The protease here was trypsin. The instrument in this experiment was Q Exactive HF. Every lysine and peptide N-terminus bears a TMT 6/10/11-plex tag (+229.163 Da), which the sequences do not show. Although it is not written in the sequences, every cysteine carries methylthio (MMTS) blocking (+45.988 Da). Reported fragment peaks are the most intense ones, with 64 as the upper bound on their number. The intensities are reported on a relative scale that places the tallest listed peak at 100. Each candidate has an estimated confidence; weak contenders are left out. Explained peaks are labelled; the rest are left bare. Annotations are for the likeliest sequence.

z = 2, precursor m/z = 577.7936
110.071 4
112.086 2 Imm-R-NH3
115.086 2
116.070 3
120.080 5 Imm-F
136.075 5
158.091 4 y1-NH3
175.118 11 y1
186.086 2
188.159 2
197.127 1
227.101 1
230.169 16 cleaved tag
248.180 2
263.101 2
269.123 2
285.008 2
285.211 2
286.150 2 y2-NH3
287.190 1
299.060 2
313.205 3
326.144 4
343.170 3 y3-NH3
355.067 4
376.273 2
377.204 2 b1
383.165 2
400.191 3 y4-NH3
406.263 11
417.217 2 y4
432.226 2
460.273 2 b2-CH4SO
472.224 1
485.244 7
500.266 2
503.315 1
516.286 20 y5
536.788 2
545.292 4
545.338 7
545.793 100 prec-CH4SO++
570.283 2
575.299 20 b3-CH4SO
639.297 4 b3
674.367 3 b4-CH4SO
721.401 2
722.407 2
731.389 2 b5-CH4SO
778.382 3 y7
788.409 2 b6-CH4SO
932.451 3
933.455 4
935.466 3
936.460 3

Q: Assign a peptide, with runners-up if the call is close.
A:
1. M[Oxidation]FDVGGQR [0.99]

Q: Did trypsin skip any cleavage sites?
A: Zero missed sites.

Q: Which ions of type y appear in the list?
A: y1, y4, y5 and y7.

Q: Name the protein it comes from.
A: Guanine nucleotide-binding protein G(s) subunit alpha isoforms XLas (Gnas, Q6R0H7, Mus musculus), residues 960 to 967 (not unique: other genes encoding it, 18).